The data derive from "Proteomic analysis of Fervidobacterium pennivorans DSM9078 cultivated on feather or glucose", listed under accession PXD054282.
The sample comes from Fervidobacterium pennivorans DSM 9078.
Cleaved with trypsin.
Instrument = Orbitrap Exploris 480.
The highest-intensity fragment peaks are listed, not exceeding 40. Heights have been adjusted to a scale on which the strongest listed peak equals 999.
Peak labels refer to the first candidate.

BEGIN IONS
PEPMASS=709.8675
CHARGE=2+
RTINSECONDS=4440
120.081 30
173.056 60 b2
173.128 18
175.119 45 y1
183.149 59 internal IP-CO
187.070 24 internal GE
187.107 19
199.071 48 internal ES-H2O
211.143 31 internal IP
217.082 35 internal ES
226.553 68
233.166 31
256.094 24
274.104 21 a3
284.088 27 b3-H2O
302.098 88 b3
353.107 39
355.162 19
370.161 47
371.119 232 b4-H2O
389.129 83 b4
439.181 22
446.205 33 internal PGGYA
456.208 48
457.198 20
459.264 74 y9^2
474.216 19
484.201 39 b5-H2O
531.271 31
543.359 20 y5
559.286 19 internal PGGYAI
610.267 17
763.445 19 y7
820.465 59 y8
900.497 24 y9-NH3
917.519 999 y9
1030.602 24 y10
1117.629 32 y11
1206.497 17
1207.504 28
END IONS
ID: DGESIPGGYAIALR
Confidence: confident
PTMs: none
Chemical formula: C62H99N17O21
Calculated monoisotopic mass: 1417.7201 Da
Intensity explained: 81%
Bond coverage: 8 of 13
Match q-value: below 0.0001
Precursor neutral mass: 1417.720 Da
Order not shown by the fragments: D1-G2, G8-Y9, A10-L13